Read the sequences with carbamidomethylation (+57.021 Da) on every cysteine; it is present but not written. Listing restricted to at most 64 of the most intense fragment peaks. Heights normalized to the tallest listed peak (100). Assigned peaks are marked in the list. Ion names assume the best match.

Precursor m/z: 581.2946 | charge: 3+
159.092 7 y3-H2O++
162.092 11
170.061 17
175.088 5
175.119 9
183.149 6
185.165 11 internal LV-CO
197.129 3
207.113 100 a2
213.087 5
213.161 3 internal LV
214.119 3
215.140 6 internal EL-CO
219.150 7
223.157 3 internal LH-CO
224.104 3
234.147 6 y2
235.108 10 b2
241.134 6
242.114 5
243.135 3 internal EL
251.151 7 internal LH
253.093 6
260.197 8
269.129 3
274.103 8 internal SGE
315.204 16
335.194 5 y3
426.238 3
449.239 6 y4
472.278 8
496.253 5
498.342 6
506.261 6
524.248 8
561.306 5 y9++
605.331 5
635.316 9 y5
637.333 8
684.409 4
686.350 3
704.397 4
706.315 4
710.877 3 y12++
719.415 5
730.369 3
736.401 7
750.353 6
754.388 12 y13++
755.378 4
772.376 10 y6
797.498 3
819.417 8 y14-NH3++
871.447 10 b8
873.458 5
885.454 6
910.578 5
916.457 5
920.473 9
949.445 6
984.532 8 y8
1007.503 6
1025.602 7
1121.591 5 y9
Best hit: SFSGELHLVHWNTSK (prob. 99%)
Chemical formula: C79H116N22O23 | Error: +2.1 ppm | Explained intensity: 49% | Bonds covered: 10 of 14 | Source protein: Carbonic anhydrase (692876, Q2F607) | Position in protein: 113-127 | Observed mass: 1740.862 Da | Order taken from the database: S1-F2, G4-L6, S14-K15

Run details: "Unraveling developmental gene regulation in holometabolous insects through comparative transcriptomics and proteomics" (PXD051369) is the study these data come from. Species sampled: Bombyx mori. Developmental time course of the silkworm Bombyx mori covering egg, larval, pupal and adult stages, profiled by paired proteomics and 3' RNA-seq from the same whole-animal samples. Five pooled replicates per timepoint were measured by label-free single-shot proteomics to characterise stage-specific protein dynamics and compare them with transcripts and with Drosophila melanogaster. Experimental condition: material: whole animal; time: pupa, day 3 post-pupation; stage: pupa. Proteolysis was carried out with trypsin. Instrument and fragmentation method: Orbitrap Exploris 480, HCD.